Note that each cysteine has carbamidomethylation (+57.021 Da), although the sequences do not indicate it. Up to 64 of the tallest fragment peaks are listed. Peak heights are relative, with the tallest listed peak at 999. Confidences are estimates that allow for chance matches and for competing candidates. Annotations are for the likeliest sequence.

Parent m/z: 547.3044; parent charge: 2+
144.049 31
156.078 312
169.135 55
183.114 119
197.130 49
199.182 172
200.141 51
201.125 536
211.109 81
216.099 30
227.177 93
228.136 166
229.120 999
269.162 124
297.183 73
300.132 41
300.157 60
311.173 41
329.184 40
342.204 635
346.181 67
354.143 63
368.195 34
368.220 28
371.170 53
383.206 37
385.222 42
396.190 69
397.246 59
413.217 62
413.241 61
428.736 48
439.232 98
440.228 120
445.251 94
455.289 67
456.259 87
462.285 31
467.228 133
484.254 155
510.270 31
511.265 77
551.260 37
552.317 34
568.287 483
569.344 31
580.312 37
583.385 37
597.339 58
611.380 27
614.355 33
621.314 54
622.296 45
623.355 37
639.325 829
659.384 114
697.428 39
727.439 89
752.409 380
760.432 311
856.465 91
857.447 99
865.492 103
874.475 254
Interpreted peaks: 156.078 [y1 +H]; 269.162 [y2 +I]; 383.206 [y3 +N]; 440.228 [y4 +G]; 511.265 [y5 +A]; 568.287 [y6 +G]; 639.325 [y7 +A]; 752.409 [y8 +I]; 865.492 [y9 +L]; 229.120 [b2 +DL]; 342.204 [b3 +L]; 455.289 [b4 +I]; 551.260 [y6-NH3]; 622.296 [y7-NH3]; 368.195 [y8-NH3++]; 211.109 [b2-H2O]; 201.125 [a2]; 199.182 [internal LL-CO]; 200.141 [internal NI-CO]; 227.177 [internal LL]; 228.136 [internal NI]; 300.132 [internal GAGN]
Putative IDs:
* DLLIAGAGNIH (prob. 0.99)
PTMs: none
Chemical formula: C48H80N14O15
Monoisotopic mass: 1092.5928 Da
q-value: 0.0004
Protein match: Histidinol-phosphate aminotransferase (hisC, A0A2C9CC12)
Residues the ladder does not order: D1-L2

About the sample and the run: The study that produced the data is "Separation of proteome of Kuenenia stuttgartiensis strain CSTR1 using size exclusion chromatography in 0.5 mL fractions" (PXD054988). Sample from Candidatus Kuenenia stuttgartensis. Sample details: run type: fraction series; strain: CSTR1; material: cell extract; extract: size exclusion fraction F18 (0.5 mL); fraction: F18. The proteins were cleaved with trypsin. Acquisition details: instrument Orbitrap Fusion, fragmentation HCD.